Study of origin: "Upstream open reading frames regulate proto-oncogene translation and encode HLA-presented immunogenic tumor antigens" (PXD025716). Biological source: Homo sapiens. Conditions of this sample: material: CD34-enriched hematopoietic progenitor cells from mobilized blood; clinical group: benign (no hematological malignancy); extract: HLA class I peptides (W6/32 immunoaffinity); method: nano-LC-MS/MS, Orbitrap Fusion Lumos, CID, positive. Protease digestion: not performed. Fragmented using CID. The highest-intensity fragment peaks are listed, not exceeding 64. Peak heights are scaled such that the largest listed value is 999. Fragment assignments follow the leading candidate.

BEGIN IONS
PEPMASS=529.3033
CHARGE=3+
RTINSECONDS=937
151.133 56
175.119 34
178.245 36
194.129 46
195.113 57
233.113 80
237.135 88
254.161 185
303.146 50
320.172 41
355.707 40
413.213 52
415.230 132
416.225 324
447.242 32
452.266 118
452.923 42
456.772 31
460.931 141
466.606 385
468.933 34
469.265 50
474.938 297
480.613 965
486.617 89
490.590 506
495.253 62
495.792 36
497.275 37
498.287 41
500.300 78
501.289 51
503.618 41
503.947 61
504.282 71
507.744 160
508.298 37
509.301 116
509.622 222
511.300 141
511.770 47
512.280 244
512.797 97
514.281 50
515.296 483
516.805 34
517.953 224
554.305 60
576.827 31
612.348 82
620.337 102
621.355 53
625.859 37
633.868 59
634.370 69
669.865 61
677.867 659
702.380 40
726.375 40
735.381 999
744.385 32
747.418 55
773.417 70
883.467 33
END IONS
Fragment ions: 554.305 y5, 355.707 y6 2+ +R, 633.868 y10 2+, 320.172 b2 +YR, 516.805 b7 2+, 576.827 y9-NH3 2+, 303.146 b2-NH3, 702.380 b5-H2O, 634.370 y10 2+ isotope
Likeliest peptide: YRPRFRRGPPRQ, highly likely, 90%
Modified residues: none
Elemental formula: C70H112N28O15
Calculated mass: 1584.8862 Da
Precursor error: +1.2 ppm
Matched intensity: 5%
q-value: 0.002
Residues the ladder does not order: Y1-R2, P3-R6, G8-Q12